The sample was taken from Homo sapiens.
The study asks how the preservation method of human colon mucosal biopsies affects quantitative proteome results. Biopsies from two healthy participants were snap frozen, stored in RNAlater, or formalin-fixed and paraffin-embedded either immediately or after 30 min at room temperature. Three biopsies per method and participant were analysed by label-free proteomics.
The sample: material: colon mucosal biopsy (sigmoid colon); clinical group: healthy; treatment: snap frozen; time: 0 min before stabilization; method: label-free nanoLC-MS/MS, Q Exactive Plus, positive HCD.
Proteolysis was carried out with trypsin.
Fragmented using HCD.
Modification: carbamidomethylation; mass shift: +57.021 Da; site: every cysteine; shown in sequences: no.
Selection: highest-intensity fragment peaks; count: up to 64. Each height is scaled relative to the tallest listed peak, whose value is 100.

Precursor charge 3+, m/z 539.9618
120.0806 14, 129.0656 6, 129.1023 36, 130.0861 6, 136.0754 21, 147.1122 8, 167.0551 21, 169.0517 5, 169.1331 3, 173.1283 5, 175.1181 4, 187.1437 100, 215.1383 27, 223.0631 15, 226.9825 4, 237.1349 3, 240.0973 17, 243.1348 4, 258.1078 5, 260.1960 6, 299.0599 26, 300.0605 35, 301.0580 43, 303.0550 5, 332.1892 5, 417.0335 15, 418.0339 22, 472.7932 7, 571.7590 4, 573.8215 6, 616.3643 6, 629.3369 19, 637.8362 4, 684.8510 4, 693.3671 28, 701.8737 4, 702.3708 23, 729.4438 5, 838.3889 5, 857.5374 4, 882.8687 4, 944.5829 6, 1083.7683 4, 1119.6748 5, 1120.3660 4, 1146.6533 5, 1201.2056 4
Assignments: y1+ +K 147.11 | y2+ +I 260.20 | y5+ +EVQ 616.36 | y6+ +L 729.44 | y7+ +K 857.54 | y8+ +S 944.58 | y8++ 472.79 | y10++ +SN[Deamidated] 573.82 | y12++ +EQ 702.37 | b2+ +TL 215.14 | y1-H2O+ 129.10 | y1-NH3+ 130.09 | y11-NH3++ 629.34 | y12-H2O++ 693.37 | a2+ 187.14 | int(EQ-H2O) 240.10 | int(LE) 243.13 | int(EQ) 258.11
Shortlist:
#1 TLEQSN[Deamidated]SKLEVQIK 90%
#2 TLEQ[Deamidated]SNSKLEVQIK 5%
Localization is not certain.
Elemental formula: C69H120N18O26; Share of listed intensity explained: 51%; Backbone bonds with an ion: 8 of 13; Protein's organism: Homo sapiens; Precursor neutral mass: 1616.864 Da